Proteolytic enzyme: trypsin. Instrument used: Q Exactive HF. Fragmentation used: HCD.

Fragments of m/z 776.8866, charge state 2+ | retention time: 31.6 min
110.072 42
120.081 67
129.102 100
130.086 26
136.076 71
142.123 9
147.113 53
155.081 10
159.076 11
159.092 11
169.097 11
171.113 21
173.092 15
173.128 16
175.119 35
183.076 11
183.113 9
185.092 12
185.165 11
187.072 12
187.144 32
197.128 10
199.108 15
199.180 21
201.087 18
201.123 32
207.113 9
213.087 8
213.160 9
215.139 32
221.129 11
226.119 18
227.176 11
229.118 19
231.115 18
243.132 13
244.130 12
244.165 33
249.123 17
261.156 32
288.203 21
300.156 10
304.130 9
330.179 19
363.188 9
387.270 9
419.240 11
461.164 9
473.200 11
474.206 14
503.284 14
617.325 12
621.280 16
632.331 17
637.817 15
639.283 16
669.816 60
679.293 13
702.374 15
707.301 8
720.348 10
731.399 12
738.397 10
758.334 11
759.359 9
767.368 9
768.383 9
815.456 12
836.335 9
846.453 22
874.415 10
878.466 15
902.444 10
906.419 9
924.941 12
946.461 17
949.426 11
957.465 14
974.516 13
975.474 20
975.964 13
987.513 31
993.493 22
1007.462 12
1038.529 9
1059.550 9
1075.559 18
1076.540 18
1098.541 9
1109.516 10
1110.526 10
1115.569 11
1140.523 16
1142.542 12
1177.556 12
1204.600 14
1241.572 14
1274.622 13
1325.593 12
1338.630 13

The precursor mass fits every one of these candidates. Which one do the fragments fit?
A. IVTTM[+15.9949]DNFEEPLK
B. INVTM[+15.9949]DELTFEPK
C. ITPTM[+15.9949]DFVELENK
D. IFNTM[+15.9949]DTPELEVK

Answer: C, ITPTM[+15.9949]DFVELENK.

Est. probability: 90%
Identified fragments: 147.113 y1 +K; 261.156 y2 +N; 503.284 y4 +LE; 632.331 y5 +E; 731.399 y6 +V; 878.466 y7 +F; 993.493 y8 +D; 1140.523 y9 +M[+15.9949]; 1241.572 y10 +T; 1338.630 y11 +P; 669.816 y11++; 720.348 y12++ +T; 215.139 b2 +IT; 129.102 y1-H2O; 130.086 y1-NH3; 244.130 y2-NH3; 975.474 y8-H2O; 1274.622 y11-CH4SO; 637.817 y11-CH4SO++; 197.128 b2-H2O; 187.144 a2; 300.156 int. TPT; 120.081 Imm-F